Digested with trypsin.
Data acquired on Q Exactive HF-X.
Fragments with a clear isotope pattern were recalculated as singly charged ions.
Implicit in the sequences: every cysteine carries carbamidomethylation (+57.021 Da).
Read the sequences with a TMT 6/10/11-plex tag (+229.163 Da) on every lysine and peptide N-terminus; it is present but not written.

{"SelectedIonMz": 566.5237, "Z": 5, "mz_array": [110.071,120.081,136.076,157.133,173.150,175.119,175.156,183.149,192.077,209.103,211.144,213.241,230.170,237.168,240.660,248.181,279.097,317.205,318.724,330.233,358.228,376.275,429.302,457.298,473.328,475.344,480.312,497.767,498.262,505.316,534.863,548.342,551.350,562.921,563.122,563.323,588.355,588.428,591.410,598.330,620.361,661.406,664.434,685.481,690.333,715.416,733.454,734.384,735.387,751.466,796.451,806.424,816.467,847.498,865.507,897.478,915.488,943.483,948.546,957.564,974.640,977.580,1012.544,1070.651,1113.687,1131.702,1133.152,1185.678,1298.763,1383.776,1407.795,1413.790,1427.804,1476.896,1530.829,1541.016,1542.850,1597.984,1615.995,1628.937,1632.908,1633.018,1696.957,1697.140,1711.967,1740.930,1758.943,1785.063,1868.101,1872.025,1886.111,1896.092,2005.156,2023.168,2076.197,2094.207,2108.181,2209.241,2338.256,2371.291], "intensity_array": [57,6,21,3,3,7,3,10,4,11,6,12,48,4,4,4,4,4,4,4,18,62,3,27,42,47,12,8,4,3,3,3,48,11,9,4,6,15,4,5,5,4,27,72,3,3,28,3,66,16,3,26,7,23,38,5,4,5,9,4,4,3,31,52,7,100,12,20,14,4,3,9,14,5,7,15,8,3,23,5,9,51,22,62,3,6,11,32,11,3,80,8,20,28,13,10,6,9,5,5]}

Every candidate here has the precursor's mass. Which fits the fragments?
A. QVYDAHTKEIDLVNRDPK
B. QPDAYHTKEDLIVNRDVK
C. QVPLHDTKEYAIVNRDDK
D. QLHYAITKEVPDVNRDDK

Candidate A, QVYDAHTKEIDLVNRDPK.

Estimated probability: 0.99
Fragment matches:
376.28  y1 +K
473.33  y2 +P
237.17  y2++
588.36  y3 +D
957.56  y6 +VNR
1070.65  y7 +L
1185.68  y8 +D
1298.76  y9 +I
1427.80  y10 +E
1785.06  y11 +K
1886.11  y12 +T
2023.17  y13 +H
2094.21  y14 +A
2209.24  y15 +D
358.23  b1 +Q
457.30  b2 +V
620.36  b3 +Y
735.39  b4 +D
806.42  b5 +A
943.48  b6 +H
1530.83  b9 +TKE
1758.94  b11 +ID
1872.03  b12 +L
1868.10  y12-H2O
2005.16  y13-H2O
2076.20  y14-H2O
1383.78  b8-H2O
1740.93  b11-H2O
2338.26  b16-H2O
330.23  a1
429.30  a2
915.49  a6
562.92  prec-H2O^5
563.12  prec-NH3^5
209.10  int. AH
279.10  int. YD
715.42  int. KEID
110.07  imm H
136.08  imm Y
230.17  whole tag
563.32  prec-NH3^5 isotope